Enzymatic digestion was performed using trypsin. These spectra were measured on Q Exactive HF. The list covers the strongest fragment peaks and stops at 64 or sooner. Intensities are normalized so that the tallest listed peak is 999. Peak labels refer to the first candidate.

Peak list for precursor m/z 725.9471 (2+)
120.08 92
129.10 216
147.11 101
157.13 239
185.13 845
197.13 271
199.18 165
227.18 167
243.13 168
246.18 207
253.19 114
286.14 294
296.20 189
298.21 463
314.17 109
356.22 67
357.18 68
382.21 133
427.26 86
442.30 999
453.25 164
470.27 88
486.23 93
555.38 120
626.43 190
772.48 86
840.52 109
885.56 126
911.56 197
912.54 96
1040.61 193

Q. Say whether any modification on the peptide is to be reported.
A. No.

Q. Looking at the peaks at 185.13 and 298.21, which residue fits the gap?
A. That is a gap of 113.08, so it matches leucine or isoleucine (L/I) (residue mass 113.08).

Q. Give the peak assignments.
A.
442.30,y4
185.13,b2
298.21,b3
286.14,ADV internal
197.13,PV internal
157.13,a2
129.10,y1-18
246.18,y2
911.56,y9
1040.61,y10
626.43,y6
296.20,PVV internal
243.13,LE internal
227.18,LL internal
199.18,LL-28 internal
555.38,y5
314.17,LEA internal
840.52,y8
147.11,y1
356.22,LLE internal

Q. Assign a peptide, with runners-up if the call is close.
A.
- LALLEADVALPVVK - 99%

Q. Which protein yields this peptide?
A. Signal recognition particle protein (ffh, A0A0H2UQC2), residues 37 to 50.

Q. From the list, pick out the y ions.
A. y1, y2, y4, y5, y6, y8, y9 and y10.